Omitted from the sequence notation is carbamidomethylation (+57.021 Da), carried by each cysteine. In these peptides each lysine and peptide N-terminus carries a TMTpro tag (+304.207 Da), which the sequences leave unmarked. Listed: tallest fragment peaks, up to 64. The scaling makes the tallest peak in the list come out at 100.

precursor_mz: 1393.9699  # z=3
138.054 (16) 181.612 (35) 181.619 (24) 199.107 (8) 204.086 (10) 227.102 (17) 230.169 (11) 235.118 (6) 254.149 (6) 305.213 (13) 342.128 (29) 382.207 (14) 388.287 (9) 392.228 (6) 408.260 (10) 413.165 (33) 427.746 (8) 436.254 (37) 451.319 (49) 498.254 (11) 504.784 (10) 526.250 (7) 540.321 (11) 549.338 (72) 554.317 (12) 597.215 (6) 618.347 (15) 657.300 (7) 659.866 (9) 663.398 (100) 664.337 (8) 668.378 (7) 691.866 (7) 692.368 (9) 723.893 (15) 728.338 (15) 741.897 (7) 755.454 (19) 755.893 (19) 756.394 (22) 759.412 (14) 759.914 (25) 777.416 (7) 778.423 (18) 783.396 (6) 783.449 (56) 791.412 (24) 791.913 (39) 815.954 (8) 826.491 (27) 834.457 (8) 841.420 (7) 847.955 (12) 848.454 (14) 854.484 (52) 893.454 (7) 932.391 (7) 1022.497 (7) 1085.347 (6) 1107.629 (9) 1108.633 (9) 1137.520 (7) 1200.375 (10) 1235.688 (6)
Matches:
  MLPHAPGVQM[+15.9949]QAIPEDAIPEES[+79.9663]GDEDEDDPDK | confident, 99%
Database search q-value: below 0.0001 | Protein: Histone deacetylase 1 (HDAC1, Q13547) | Species: Homo sapiens | Order not shown by the fragments: P3-H4, P6-G7, P14-E25, P30-D31
Matched peaks:
y3: 663.398
b2: 549.338
b4: 783.449
b5: 854.484
y1: 451.319
b12(2+) iso1: 791.913
b1: 436.254
internal PEDA: 413.165
internal PED: 342.128
a5: 826.491
b12(2+): 791.412
b11(2+) iso1: 756.394
a4: 755.454
b11(2+): 755.893
y4: 778.423
internal PE: 227.102
b9(2+): 618.347
b13(2+) iso1: 848.454
internal PGVQ: 382.207
intact tag: 305.213
b13(2+): 847.955
b8(2+): 554.317
a1: 408.260
b7(2+): 504.784
b8 iso1: 1108.633
b10(2+) iso1: 692.368
b8: 1107.629
internal PE-28: 199.107
b5(2+): 427.746
internal PEDAI: 526.250
y5: 893.454
y7: 1137.520
internal PGVQM[+15.9949]Q: 657.300
b10(2+): 691.866
y6: 1022.497
b4(2+): 392.228
internal PH: 235.118
internal PGV: 254.149
b9: 1235.688

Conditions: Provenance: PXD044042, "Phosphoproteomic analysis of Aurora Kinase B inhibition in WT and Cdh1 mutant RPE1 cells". Taxonomy: Homo sapiens. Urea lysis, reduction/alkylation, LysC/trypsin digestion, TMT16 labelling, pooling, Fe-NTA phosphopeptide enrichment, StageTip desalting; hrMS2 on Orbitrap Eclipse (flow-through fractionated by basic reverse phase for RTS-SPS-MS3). Conditions of this sample: strain: RPE1; material: cells; tmt mix: wild type and Cdh1 mutant, barasertib and untreated. Protein digestion was performed with trypsin. Mass spectrometer Orbitrap Eclipse, fragmentation HCD.